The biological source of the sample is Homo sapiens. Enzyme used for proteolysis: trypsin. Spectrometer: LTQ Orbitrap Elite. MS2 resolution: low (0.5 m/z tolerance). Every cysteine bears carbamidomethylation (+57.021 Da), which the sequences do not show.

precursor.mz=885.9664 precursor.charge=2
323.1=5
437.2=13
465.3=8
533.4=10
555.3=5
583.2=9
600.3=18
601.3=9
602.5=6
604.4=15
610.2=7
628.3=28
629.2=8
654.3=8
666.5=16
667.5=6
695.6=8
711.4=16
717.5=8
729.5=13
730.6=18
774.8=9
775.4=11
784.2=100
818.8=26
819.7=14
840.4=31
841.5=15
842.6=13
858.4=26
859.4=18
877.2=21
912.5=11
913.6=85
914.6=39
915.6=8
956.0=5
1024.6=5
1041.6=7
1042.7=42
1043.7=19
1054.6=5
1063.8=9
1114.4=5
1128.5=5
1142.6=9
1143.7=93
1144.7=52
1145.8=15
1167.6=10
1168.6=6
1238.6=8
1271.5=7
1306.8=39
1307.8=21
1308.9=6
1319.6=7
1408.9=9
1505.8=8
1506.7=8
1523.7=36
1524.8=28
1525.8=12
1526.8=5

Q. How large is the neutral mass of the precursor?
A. Result 1769.918 Da; calc: (m/z − 1.00728) × 2.

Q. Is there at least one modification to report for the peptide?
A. Yes. Modification list: a SILAC label on K16.

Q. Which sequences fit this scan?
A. FGPYYTEPVIAGLDPK[+4.0251]
Match probability: 99%

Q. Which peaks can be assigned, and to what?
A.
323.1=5 unassigned
437.2=13 a4
465.3=8 b4
533.4=10 y5
555.3=5 unassigned
583.2=9 unassigned
600.3=18 a5
601.3=9 unassigned
602.5=6 unassigned
604.4=15 y6
610.2=7 b5-H2O
628.3=28 b5
629.2=8 b5 isotope
654.3=8 unassigned
666.5=16 unassigned
667.5=6 unassigned
695.6=8 unassigned
711.4=16 b6-H2O
717.5=8 y7
729.5=13 b6
730.6=18 unassigned
774.8=9 unassigned
775.4=11 unassigned
784.2=100 y14²⁺
818.8=26 unassigned
819.7=14 unassigned
840.4=31 b7-H2O
841.5=15 b7-H2O isotope
842.6=13 unassigned
858.4=26 b7
859.4=18 b7 isotope
877.2=21 precursor-H2O²⁺
912.5=11 unassigned
913.6=85 y9
914.6=39 y9 isotope
915.6=8 unassigned
956.0=5 unassigned
1024.6=5 y10-H2O
1041.6=7 unassigned
1042.7=42 y10
1043.7=19 y10 isotope
1054.6=5 b9
1063.8=9 unassigned
1114.4=5 unassigned
1128.5=5 unassigned
1142.6=9 unassigned
1143.7=93 y11
1144.7=52 y11 isotope
1145.8=15 unassigned
1167.6=10 b10
1168.6=6 b10 isotope
1238.6=8 b11
1271.5=7 unassigned
1306.8=39 y12
1307.8=21 y12 isotope
1308.9=6 unassigned
1319.6=7 unassigned
1408.9=9 b13
1505.8=8 b14-H2O
1506.7=8 b14-NH3
1523.7=36 b14
1524.8=28 b14 isotope
1525.8=12 unassigned
1526.8=5 unassigned

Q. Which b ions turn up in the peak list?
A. b4, b5, b6, b7, b9, b10, b11, b13 and b14.

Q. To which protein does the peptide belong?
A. Proteasome subunit beta type-3 (PSMB3, P49720), residues 100 to 115.

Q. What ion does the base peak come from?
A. The ion y14²⁺ accounts for m/z 784.2: the last 14 residues (PYYTEPVIAGLDPK), charge 2+.

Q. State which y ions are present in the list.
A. y5, y6, y7, y9, y10, y11, y12 and y14.